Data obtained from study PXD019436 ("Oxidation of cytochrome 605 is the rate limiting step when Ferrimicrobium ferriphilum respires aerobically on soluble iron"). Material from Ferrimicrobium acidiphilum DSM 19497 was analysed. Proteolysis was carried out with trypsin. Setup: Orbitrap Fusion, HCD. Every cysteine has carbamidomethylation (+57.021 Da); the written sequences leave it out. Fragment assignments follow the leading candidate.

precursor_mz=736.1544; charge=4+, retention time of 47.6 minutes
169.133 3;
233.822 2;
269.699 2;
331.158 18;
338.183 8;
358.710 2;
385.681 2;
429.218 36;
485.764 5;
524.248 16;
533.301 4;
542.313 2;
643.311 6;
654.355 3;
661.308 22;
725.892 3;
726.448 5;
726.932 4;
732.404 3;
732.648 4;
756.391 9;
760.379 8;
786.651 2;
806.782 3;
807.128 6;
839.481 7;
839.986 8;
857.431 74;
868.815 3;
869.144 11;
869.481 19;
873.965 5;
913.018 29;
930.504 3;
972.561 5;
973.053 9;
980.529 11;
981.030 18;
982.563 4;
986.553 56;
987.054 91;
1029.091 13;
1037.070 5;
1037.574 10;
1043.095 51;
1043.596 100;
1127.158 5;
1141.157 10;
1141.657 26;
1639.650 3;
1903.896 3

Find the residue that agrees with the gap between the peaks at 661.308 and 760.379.
The observed gap, 99.071, agrees with the residue mass of valine (V), 99.068.

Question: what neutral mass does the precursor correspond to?
Taking the proton mass 1.00728 off the m/z and then multiplying by 4 gives 2940.588 Da.

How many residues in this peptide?
Peptide length = 24 residues.

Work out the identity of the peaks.
1043.596: b17²⁺ 13C
987.054: b16²⁺ 13C
857.431: y7
986.553: b16²⁺
1043.095: b17²⁺
429.218: y7²⁺
913.018: b15²⁺
1141.657: b19²⁺ 13C
661.308: y5
869.481: b7
981.030: y16²⁺ 13C
331.158: y5²⁺
524.248: y4
980.529: y16²⁺
1037.574: y17²⁺ 13C
1141.157: b19²⁺
756.391: b6
760.379: y6
338.183: y2
839.986: b14²⁺ 13C
839.481: b14²⁺
643.311: b5
485.764: y8²⁺
1037.070: y17²⁺
533.301: b9-H2O²⁺
982.563: b8
868.815: b22³⁺
542.313: b9²⁺

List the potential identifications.
RDELELLITLVRPEFFIPVHGEYR
Certainty: 0.99

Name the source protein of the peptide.
Ribonuclease J 1 (rnjA, A0A0D8FVU2), residues 375 to 398.